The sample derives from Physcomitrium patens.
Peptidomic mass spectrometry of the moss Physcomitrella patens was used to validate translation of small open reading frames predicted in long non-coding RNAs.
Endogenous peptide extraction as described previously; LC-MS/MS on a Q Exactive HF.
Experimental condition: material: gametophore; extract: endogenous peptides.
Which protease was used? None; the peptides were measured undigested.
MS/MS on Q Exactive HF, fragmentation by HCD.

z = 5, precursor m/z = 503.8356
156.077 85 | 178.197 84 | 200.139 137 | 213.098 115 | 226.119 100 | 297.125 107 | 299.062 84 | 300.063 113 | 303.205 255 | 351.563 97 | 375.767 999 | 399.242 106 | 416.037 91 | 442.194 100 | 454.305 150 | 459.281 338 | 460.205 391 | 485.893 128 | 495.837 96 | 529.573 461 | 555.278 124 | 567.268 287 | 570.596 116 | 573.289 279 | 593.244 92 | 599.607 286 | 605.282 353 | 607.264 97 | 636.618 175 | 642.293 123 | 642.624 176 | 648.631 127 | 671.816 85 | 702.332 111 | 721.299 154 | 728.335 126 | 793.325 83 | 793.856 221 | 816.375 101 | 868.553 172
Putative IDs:
1. DKSELENLMNKEKYAEHQDGH [0.99]
Mods: none
Molecular formula: C105H163N31O39S
Monoisotopic mass: 2514.1445 Da
Explained intensity: 46%
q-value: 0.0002
Protein: Glycine cleavage system H protein (LOC112272785, A0A7I4F9V8)
Organism: Physcomitrium patens
Peaks accounted for:
156.077  y1
213.098  y2
593.244  y5
297.125  y5(2+)
793.325  y7
607.264  y10(2+)
728.335  y12(2+)
485.893  y12(3+)
793.856  y13(2+)
529.573  y13(3+)
567.268  y14(3+)
605.282  y15(3+)
460.205  b4
573.289  b5
702.332  b6
816.375  b7
226.119  b2-H2O
442.194  b4-H2O
555.278  b5-H2O